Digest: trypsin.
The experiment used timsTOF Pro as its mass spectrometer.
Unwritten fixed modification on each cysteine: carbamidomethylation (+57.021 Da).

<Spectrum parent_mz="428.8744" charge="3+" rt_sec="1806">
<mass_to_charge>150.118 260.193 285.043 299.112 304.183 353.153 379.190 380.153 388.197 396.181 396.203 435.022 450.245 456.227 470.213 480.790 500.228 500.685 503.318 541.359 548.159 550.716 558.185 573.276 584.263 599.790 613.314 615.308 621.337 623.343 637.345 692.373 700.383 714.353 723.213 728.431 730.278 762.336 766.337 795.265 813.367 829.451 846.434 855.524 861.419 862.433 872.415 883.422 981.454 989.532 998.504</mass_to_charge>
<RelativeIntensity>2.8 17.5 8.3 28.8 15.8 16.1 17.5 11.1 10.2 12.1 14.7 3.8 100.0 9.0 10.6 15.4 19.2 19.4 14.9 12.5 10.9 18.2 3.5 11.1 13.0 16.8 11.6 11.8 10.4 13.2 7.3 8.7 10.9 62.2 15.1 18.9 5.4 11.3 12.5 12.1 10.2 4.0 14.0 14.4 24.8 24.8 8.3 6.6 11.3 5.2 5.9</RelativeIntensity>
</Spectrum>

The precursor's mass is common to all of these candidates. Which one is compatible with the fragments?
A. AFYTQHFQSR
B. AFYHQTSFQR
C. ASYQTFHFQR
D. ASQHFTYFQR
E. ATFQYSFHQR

Answer D: ASQHFTYFQR.

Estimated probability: 0.99
Peak assignments:
353.15,int(SQH)
450.25,y3
613.31,y4
714.35,y5
861.42,y6
981.45,y7-NH3
998.50,y7